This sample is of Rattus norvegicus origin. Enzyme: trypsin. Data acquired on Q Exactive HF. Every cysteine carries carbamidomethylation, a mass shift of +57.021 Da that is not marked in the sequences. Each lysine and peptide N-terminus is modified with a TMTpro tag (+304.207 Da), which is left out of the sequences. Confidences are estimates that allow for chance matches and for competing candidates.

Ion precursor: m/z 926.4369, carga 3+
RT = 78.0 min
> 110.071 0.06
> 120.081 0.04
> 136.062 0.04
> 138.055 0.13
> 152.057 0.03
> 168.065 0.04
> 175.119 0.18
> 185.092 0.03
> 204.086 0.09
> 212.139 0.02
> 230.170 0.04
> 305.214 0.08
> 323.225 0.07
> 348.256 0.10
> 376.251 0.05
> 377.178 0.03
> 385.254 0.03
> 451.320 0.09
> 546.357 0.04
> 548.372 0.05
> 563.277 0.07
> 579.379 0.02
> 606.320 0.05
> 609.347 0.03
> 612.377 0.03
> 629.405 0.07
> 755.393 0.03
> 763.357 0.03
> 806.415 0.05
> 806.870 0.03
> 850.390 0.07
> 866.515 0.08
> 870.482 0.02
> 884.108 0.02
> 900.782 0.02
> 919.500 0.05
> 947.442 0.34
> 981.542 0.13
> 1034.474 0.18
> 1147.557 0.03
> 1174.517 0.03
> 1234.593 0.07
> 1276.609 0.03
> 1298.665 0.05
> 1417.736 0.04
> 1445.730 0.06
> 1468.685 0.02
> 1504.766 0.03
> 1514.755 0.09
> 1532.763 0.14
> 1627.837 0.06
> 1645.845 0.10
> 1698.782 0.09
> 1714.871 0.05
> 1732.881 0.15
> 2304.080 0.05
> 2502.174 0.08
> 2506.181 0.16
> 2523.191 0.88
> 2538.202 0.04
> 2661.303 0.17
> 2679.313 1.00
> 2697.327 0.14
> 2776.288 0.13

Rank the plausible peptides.
APRPAS(+79.97)DTESFSLSPSAESVSDR [98%]

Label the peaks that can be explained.
- imm F, 120.081
- y1, 175.119
- whole tag, 305.214
- a1, 348.256
- b1, 376.251
- y3, 377.178
- y5, 563.277
- b9-H3PO4(2+), 606.320
- b3-NH3, 612.377
- b3, 629.405
- y7, 763.357
- b12-H2O(2+), 806.870
- y8, 850.390
- b6-H3PO4, 866.515
- y9, 947.442
- b7-H3PO4, 981.542
- y10, 1034.474
- y11, 1147.557
- y12, 1234.593
- b10-H3PO4, 1298.665
- b11-H3PO4, 1445.730
- y14, 1468.685
- b12-H3PO4, 1532.763
- b13-H3PO4, 1645.845
- y16, 1698.782
- b14-H3PO4, 1732.881
- y22-H3PO4, 2304.080